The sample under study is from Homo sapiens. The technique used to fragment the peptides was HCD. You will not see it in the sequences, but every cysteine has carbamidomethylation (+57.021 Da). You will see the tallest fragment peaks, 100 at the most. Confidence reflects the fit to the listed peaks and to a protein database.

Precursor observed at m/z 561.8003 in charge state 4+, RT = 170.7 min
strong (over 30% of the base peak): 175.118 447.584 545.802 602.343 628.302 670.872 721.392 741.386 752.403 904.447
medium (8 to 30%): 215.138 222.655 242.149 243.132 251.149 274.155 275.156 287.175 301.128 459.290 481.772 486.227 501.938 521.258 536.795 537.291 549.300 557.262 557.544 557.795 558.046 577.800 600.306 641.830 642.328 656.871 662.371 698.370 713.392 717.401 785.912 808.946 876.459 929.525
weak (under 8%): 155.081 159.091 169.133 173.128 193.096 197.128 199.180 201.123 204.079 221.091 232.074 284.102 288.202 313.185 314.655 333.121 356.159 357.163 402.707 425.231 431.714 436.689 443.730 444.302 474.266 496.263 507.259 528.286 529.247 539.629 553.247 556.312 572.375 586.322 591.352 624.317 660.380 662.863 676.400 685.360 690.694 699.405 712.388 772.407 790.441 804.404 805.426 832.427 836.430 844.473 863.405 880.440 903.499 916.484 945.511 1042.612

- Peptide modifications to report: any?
  Modifications to report: none.

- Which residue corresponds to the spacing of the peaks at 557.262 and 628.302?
  Gap 71.040: alanine (A), residue mass 71.037.

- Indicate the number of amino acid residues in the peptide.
  Residues: 18.

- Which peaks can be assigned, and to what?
  * 175.118 = y1
* 215.138 = int. EL-CO
* 222.655 = y3++
* 242.149 = int. LQ
* 243.132 = int. EL
* 251.149 = int. HL
* 287.175 = y4++
* 301.128 = int. YH
* 314.655 = b6++
* 425.231 = y6++
* 444.302 = y3
* 447.584 = y10+++
* 481.772 = y7++
* 486.227 = b4
* 501.938 = y11+++
* 521.258 = b9++
* 536.795 = y8-H2O++
* 537.291 = y8-NH3++
* 539.629 = y12+++
* 545.802 = y8++
* 557.262 = b5
* 557.544 = prec-NH3++++
* 557.795 = prec-NH3++++ 13C
* 558.046 = prec-NH3++++ 13C2
* 577.800 = b10++
* 600.306 = a6
* 602.343 = y9++
* 628.302 = b6
* 641.830 = b11++
* 642.328 = b11++ 13C
* 670.872 = y10++
* 685.360 = y5-NH3
* 690.694 = b17+++
* 698.370 = b12++
* 713.392 = a7
* 741.386 = b7
* 752.403 = y11++
* 808.946 = y12++
* 832.427 = y6-NH3
* 836.430 = b14++
* 876.459 = a8
* 904.447 = b8
* 945.511 = y7-NH3

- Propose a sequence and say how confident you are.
  REAEAAIYHLQLFEELRR
Certainty: 99%

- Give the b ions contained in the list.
  b4, b5, b6, b7, b8, b9, b10, b11, b12, b14 and b17.